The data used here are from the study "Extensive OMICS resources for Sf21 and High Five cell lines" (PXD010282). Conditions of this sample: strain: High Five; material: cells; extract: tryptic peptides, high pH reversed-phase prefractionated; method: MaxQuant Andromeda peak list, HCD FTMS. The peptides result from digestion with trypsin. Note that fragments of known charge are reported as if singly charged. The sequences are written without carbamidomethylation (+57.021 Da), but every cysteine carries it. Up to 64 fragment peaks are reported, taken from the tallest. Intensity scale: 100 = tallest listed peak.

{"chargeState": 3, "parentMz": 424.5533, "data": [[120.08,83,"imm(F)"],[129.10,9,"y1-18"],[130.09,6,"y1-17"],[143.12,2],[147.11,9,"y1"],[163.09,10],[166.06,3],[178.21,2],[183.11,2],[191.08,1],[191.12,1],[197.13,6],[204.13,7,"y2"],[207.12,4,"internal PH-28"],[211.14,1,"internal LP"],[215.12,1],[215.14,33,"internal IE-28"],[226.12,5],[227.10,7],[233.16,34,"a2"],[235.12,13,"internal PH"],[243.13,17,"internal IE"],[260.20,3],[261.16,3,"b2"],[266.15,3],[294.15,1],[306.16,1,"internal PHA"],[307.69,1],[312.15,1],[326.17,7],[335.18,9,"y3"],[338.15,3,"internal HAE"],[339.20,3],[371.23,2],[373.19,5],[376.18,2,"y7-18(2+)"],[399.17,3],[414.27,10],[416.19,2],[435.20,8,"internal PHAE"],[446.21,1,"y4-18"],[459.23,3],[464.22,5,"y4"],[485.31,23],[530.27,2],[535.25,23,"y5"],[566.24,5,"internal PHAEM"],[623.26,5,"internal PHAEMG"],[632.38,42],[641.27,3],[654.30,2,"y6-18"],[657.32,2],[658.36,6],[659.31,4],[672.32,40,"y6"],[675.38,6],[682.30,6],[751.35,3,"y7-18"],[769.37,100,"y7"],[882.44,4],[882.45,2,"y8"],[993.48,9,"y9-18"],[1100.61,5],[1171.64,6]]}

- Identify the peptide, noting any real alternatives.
  #1 FIELPHAEMGK (99%)

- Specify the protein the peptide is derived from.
  Bifunctional glutamate/proline--tRNA ligase (LOC113498448, A0A7E5W0U1, Trichoplusia ni), residues 189 to 199.

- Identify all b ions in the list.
  b2.